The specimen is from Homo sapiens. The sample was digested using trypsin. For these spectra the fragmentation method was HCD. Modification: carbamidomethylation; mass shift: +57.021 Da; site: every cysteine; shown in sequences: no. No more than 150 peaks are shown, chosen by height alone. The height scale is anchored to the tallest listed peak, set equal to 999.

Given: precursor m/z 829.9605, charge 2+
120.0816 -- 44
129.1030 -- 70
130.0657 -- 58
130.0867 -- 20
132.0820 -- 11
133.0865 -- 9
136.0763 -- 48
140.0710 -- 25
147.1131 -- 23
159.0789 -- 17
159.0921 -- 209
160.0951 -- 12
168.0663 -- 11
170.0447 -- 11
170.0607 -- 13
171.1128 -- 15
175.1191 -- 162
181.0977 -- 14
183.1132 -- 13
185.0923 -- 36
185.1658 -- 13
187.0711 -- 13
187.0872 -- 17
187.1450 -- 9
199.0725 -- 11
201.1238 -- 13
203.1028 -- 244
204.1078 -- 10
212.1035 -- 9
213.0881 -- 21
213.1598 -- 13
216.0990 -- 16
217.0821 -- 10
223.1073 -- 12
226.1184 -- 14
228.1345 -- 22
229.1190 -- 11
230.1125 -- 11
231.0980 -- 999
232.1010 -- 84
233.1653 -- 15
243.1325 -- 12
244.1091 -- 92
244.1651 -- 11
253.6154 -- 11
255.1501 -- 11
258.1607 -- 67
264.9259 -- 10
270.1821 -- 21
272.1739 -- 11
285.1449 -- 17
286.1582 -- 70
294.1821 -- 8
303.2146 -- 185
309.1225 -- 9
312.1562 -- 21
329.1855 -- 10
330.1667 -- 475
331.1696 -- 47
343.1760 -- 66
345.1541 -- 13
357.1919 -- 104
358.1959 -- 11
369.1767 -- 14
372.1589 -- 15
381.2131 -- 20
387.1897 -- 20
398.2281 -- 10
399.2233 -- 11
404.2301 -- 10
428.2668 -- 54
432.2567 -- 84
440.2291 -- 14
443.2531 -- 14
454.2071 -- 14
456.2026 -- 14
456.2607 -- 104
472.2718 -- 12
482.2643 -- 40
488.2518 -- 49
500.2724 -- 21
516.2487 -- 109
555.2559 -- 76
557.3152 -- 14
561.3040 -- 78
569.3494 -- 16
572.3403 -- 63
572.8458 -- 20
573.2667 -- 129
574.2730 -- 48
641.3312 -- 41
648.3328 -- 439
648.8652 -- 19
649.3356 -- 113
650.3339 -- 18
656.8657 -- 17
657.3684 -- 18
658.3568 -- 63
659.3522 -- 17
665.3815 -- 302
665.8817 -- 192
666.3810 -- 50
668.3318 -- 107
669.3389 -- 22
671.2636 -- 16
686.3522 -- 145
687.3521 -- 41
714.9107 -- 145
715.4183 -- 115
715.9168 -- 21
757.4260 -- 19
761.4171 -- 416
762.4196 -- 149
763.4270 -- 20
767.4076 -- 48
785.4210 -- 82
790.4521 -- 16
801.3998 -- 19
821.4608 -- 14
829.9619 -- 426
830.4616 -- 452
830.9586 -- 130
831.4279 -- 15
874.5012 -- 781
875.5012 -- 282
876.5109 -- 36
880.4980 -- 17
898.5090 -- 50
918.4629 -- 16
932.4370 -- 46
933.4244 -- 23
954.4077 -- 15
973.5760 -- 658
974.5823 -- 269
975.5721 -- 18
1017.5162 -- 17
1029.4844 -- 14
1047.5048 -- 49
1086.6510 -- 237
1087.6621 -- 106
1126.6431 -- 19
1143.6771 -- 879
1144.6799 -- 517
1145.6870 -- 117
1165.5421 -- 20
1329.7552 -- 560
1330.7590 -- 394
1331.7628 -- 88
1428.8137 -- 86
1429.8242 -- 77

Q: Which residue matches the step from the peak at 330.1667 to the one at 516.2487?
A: The spacing of 186.0820 matches tryptophan (W), whose residue mass is 186.0793.

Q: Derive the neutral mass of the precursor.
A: M = (m/z − 1.00728) × 2 = 1657.906 Da.

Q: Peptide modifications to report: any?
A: The answer is no.

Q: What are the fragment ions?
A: 175.1191: y1 +R | 303.2146: y2 +K | 432.2567: y3 +E | 561.3040: y4 +E | 648.3328: y5 +S | 761.4171: y6 +L | 874.5012: y7 +L | 973.5760: y8 +V | 1086.6510: y9 +L | 1143.6771: y10 +G | 572.3403: y10²⁺ | 1329.7552: y11 +W | 665.3815: y11²⁺ | 1428.8137: y12 +V | 714.9107: y12²⁺ | 231.0980: b2 +TE | 330.1667: b3 +V | 516.2487: b4 +W | 573.2667: b5 +G | 686.3522: b6 +L | 785.4210: b7 +V | 898.5090: b8 +L | 1126.6431: y10-NH3 | 656.8657: y11-NH3²⁺ | 213.0881: b2-H2O | 312.1562: b3-H2O | 555.2559: b5-H2O | 767.4076: b7-H2O | 880.4980: b8-H2O | 203.1028: a2 | 488.2518: a4 | 658.3568: a6 | 757.4260: a7 | 829.9619: prec²⁺ | 171.1128: GL internal | 183.1132: LS-H2O internal | 185.1658: LV-CO internal | 199.0725: SE-H2O internal | 201.1238: LS internal | 213.1598: LV internal | 217.0821: SE internal | 229.1190: EV internal | 244.1091: WG internal | 258.1607: VW-CO internal | 270.1821: GLV internal | 286.1582: VW internal | 343.1760: VWG internal | 357.1919: WGL internal | 369.1767: EEK-H2O internal | 387.1897: EEK internal | 443.2531: LLSE internal | 456.2607: VWGL internal | 159.0921: immonium W | 160.0951: immonium W+i | 204.1078: a2+i | 232.1010: b2+i | 331.1696: b3+i | 358.1959: WGL internal+i | 572.8458: y10²⁺+i | 574.2730: b5+i | 649.3356: y5+i | 650.3339: y5+2i | 657.3684: y11-NH3²⁺+i | 665.8817: y11²⁺+i | 666.3810: y11²⁺+2i | 687.3521: b6+i | 715.4183: y12²⁺+i | 715.9168: y12²⁺+2i | 762.4196: y6+i | 763.4270: y6+2i | 830.4616: prec²⁺+i | 830.9586: prec²⁺+2i | 875.5012: y7+i | 876.5109: y7+2i | 974.5823: y8+i | 1087.6621: y9+i | 1144.6799: y10+i | 1145.6870: y10+2i | 1330.7590: y11+i | 1331.7628: y11+2i | 1429.8242: y12+i

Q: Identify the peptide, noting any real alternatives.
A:
  TEVWGLVLLSEEKR (very high, 99%)

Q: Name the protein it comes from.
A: WD repeat-containing protein 3 (WDR3, Q9UNX4), residues 192 to 205.

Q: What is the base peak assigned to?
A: The peak at m/z 231.0980 is the ion b2, which here means the first 2 residues (TE), charge 1+.

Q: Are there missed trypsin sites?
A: Yes, 1; the enzyme did not cut after K13.